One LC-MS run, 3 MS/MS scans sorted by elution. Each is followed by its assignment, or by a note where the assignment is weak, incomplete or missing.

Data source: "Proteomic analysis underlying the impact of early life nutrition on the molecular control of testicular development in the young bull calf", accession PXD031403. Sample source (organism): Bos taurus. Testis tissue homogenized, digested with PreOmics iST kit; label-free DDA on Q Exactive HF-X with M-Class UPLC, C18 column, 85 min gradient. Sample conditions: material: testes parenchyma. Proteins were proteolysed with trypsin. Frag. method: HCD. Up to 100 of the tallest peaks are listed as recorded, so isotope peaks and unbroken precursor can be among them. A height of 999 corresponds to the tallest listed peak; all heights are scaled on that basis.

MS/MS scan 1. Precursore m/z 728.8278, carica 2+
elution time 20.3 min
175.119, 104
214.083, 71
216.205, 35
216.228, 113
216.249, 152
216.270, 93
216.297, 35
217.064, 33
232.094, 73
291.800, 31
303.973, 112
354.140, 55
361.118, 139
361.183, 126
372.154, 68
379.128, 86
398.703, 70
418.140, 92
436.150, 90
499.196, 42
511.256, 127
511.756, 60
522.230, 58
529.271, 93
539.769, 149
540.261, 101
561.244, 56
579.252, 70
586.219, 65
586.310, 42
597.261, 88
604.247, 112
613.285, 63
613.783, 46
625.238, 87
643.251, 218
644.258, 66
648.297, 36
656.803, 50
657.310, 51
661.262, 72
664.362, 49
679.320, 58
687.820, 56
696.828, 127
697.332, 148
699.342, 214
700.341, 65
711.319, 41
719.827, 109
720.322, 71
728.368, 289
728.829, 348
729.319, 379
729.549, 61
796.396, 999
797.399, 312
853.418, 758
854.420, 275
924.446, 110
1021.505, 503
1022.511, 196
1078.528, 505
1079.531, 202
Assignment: SGSM[Oxidation]GPAGPP[Oxidation]GPAGER
Confidence: likely
Other possibilities: none close
Peaks accounted for:
  175.119 y1
  214.083 b3-H2O
  232.094 b3
  361.118 b4-H2O
  361.183 y3
  372.154 b5-CH4SO
  379.128 b4
  398.703 y8 2+
  418.140 b5-H2O
  436.150 b5
  511.256 y11 2+
  511.756 y11 2+ M+1
  529.271 y5
  539.769 y12 2+
  597.261 b8-CH4SO
  613.285 y13 2+
  613.783 y13 2+ M+1
  643.251 b8-H2O
  644.258 b8-H2O M+1
  656.803 y14 2+
  657.310 y14 2+ M+1
  661.262 b8
  696.828 precursor-CH4SO 2+
  697.332 precursor-CH4SO 2+ M+1
  699.342 y7
  700.341 y7 M+1
  719.827 precursor-H2O 2+
  728.829 precursor 2+
  796.396 y8
  797.399 y8 M+1
  853.418 y9
  854.420 y9 M+1
  924.446 y10
  1021.505 y11
  1022.511 y11 M+1
  1078.528 y12
  1079.531 y12 M+1

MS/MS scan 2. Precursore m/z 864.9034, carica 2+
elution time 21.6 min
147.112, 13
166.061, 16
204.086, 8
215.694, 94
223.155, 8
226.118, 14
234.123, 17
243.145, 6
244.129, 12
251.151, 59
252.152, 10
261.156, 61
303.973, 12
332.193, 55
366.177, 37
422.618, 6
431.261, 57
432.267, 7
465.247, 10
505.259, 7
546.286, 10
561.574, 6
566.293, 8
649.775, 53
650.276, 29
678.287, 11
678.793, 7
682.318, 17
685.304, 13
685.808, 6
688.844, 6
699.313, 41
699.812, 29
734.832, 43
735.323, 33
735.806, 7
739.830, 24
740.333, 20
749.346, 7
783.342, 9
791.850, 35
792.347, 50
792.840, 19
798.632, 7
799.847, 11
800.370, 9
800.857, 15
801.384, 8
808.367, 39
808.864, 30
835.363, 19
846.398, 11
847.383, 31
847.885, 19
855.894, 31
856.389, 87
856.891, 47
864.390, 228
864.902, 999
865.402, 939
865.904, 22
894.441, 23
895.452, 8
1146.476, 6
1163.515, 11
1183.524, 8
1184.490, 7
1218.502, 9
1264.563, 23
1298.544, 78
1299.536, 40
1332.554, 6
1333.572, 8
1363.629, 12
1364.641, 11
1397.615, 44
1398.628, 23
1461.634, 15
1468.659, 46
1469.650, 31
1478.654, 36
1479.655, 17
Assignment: IHDVTGRDC[Carbamidomethyl]Q[Deamidated]DVANK
Confidence: near certain
Other possibilities: none close
Peaks accounted for:
  147.112 y1
  223.155 a2
  243.145 y2-H2O
  244.129 y2-NH3
  251.151 b2
  252.152 b2 M+1
  261.156 y2
  332.193 y3
  366.177 b3
  431.261 y4
  432.267 y4 M+1
  465.247 b4
  546.286 y5
  566.293 b5
  649.775 b11 2+
  650.276 b11 2+ M+1
  682.318 y12 2+
  699.313 b12 2+
  699.812 b12 2+ M+1
  734.832 b13 2+
  739.830 y13 2+
  740.333 y13 2+ M+1
  783.342 b14-NH3 2+
  791.850 b14 2+
  792.347 b14 2+ M+1
  799.847 y14-NH3 2+
  808.367 y14 2+
  808.864 y14 2+ M+1
  835.363 y7
  855.894 precursor-H2O 2+
  856.389 precursor-NH3 2+
  856.891 precursor-NH3 2+ M+1
  864.902 precursor 2+
  865.402 precursor 2+ M+1
  865.904 precursor 2+ M+2
  894.441 b8
  895.452 b8 M+1
  1146.476 y10-NH3
  1163.515 y10
  1183.524 b10
  1264.563 y11
  1298.544 b11
  1363.629 y12
  1364.641 y12 M+1
  1397.615 b12
  1398.628 b12 M+1
  1461.634 y13-NH3
  1468.659 b13
  1469.650 b13 M+1
  1478.654 y13
  1479.655 y13 M+1

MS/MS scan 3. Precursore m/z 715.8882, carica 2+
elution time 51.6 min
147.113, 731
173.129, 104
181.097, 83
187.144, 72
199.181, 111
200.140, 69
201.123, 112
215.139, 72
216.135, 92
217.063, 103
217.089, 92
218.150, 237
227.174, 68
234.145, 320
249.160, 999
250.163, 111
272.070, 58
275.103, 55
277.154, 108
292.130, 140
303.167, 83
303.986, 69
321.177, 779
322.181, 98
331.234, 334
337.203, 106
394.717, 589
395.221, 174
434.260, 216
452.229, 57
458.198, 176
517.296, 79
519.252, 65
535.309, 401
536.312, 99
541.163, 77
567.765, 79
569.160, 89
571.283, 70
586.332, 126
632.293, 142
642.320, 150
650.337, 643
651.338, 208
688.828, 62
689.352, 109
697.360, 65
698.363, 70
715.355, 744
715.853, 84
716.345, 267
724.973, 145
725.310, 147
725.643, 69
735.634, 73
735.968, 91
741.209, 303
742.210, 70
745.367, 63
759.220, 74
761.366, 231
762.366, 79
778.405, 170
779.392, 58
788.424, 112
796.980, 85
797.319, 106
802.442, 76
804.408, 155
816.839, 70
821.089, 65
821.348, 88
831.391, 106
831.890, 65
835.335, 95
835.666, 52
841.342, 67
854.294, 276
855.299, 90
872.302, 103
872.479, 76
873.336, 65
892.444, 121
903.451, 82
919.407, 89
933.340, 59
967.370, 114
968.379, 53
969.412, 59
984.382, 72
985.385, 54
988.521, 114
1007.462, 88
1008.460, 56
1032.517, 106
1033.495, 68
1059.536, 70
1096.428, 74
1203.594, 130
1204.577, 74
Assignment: ILGSAGEIAVSQER via the M+1 peak
Confidence: toss-up
Other possibilities: none close
Peaks accounted for:
  199.181 a2
  227.174 b2
  519.252 y4
  650.337 y13-NH3 2+
  689.352 y6
  802.442 y7
  988.521 y9
  1059.536 y10
  1203.594 y12